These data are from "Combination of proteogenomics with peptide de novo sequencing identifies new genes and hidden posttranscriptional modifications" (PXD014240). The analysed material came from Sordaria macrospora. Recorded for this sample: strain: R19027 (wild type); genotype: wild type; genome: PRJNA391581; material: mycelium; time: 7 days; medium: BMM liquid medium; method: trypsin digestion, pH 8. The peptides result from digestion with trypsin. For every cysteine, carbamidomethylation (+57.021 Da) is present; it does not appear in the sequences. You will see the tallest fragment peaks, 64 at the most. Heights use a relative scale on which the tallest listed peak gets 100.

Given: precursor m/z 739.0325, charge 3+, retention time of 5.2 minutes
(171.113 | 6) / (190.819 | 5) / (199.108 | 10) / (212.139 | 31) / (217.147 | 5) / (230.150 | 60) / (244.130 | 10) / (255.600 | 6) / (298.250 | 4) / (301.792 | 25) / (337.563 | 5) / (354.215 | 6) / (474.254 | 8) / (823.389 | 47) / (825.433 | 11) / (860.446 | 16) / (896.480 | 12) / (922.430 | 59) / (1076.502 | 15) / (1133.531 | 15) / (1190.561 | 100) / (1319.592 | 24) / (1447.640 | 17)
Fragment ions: 474.254 [y4], 860.446 [y7], 1076.502 [y9], 1133.531 [y10], 1190.561 [y11], 1319.592 [y12], 1447.640 [y14], 823.389 [y16++], 922.430 [y18++], 244.130 [b3], 825.433 [b9], 896.480 [b10], 354.215 [b4-H2O], 171.113 [int PT-CO], 199.108 [int PT], 212.139 [int TK-H2O], 230.150 [int TK]
Proposed sequence: AATKPTPTGAEGGSEETRPTEK
Reliability: 99%
Error: -0.3 ppm
Intensity explained: 90%
Backbone bonds with an ion: 11 of 21
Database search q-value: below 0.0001
Source protein: Uncharacterized protein (SMACR_04020, A0A8S8ZQE1)
Location: 369-390
Protein's organism: Sordaria macrospora
Observed mass: 2214.076 Da
Residues whose order the peaks leave open: A1-T3, P5-T6, P7-T8, S14-E15, E16-R18, P19-K22